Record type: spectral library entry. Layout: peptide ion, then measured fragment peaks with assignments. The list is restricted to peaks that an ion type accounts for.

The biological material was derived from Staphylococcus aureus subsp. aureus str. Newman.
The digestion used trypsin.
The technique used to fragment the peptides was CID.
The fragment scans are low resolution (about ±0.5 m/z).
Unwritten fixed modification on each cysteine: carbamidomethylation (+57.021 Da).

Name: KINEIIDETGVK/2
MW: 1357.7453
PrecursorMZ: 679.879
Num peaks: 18
404.28 19 y4
533.26 44 y5
598.43 50 b5
648.39 40 y6
670.67 70 parent-H2O 2+
694.50 10 b6-NH3
711.52 17 b6
761.44 66 y7
762.43 12 y7 isotope
826.46 54 b7
827.55 10 b7 isotope
874.59 46 y8
1003.56 24 y9
1113.62 15 b10
1117.62 100 y10
1118.69 16 y10 isotope
1212.68 30 b11
1230.69 48 y11
Reliability: confident